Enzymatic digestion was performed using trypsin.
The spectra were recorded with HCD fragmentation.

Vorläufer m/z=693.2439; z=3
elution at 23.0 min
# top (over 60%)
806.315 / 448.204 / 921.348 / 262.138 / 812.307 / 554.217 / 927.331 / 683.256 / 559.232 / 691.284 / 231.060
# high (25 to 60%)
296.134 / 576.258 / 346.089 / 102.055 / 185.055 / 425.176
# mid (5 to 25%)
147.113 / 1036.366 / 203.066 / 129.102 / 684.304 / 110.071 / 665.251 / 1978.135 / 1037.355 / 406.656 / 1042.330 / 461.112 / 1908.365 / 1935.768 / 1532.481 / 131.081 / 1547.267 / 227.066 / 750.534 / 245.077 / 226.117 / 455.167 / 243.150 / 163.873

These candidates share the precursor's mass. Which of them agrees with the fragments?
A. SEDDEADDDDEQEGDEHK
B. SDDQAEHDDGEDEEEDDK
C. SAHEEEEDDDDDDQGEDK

Answer: C (SAHEEEEDDDDDDQGEDK).

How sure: very high
Ion assignments:
m/z 806.315: y7
m/z 448.204: y4
m/z 921.348: y8
m/z 262.138: y2
m/z 812.307: b7
m/z 554.217: b5
m/z 927.331: b8
m/z 683.256: b6
m/z 559.232: y5-NH3
m/z 691.284: y6
m/z 231.060: int. DD
m/z 296.134: b3
m/z 576.258: y5
m/z 346.089: int. DDD
m/z 102.055: imm. E
m/z 425.176: b4
m/z 147.113: y1
m/z 1036.366: y9
m/z 203.066: int. DD-CO
m/z 129.102: y1-H2O
m/z 110.071: imm. H
m/z 665.251: b6-H2O
m/z 406.656: b7 2+
m/z 461.112: int. DDDD
m/z 131.081: a2
m/z 227.066: int. ED-H2O
m/z 245.077: int. ED
m/z 455.167: b8-H2O 2+